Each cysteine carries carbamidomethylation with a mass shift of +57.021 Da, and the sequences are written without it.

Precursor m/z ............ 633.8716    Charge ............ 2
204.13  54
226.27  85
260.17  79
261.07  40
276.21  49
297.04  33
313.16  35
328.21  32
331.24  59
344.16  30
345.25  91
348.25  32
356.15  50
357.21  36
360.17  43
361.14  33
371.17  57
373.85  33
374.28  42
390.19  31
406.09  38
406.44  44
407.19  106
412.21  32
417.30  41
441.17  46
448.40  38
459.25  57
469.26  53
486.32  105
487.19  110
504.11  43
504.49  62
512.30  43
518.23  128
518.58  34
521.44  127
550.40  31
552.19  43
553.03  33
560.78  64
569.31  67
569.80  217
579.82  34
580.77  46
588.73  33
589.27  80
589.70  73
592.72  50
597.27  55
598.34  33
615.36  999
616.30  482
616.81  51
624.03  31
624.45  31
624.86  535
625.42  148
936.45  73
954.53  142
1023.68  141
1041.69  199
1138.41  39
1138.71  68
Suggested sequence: KPSPTKPTVSPK
Conf.: high, 98%
Modifications: none
Formula: C57H99N15O17
Calculated monoisotopic mass: 1265.7343 Da
Mass error: -4.5 ppm
Intensity explained: 27%
Cleavages seen: 5 of 11
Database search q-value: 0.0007
From protein: Uncharacterized protein (AB1Y20_022173, A0AB34JIK0)
Position in protein: 82-93
Precursor neutral mass: 1265.729 Da
Order taken from the database: P4-V9, P11-K12
What each peak is:
331.24 → y3
954.53 → y9
1041.69 → y10
521.44 → y10++
1138.71 → y11
569.80 → y11++
226.27 → b2
1023.68 → b10
412.21 → y4-H2O
624.86 → precursor-H2O++

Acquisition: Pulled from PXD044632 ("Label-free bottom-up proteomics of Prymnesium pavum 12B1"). The biological source of the sample is Prymnesium parvum. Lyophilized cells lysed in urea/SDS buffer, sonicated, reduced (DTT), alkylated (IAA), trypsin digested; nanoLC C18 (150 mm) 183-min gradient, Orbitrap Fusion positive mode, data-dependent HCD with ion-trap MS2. Experimental condition: strain: 12B1; material: lyophilized cell pellet; extract: tryptic peptides (urea/SDS lysate). For digestion, trypsin was used. Instrument and fragmentation method: Orbitrap Fusion, CID. The fragment scans are low resolution (about ±0.5 m/z).